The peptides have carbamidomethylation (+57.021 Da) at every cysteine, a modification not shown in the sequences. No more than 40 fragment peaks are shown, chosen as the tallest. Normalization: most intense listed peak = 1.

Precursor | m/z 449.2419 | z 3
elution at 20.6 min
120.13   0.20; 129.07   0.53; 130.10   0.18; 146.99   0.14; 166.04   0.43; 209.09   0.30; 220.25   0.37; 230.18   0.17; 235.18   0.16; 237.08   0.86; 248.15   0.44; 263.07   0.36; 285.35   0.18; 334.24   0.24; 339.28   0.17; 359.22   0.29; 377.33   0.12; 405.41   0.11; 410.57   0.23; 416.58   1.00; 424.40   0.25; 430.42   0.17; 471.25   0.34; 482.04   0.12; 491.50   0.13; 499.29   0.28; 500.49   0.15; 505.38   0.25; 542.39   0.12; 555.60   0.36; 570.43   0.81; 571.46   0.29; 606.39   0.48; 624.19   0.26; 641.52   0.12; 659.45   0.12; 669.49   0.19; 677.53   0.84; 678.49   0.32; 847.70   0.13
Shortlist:
- VHFDAVATKETK [high, 99%]
Formula: C60H96N16O19 | Calculated mass: 1344.7038 Da | Matched intensity: 73% | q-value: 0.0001 | Residues the ladder does not order: none
Fragment annotation: {"416.58": "y11(3+)", "237.08": "b2", "677.53": "y6", "570.43": "b5", "129.07": "y1-18", "606.39": "y5", "248.15": "y2", "555.60": "y10(2+)", "678.49": "y6 iso1", "209.09": "a2", "359.22": "y3-18", "571.46": "b5 iso1", "499.29": "b4", "624.19": "y11(2+)", "505.38": "y4", "424.40": "y8(2+)", "120.13": "immonium F", "669.49": "b6", "339.28": "y6(2+)", "230.18": "y2-18", "146.99": "y1", "847.70": "y8", "482.04": "y9(2+)", "542.39": "a5", "377.33": "y3"}

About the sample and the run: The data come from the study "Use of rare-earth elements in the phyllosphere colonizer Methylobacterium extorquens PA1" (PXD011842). Sample organism: Methylorubrum extorquens PA1. Conditions of this sample: strain: PA1; material: bacterial cells. The proteins were cleaved with trypsin. Recorded with HCD fragmentation (instrument: Orbitrap Fusion). Fragment m/z values are accurate only to about 0.5.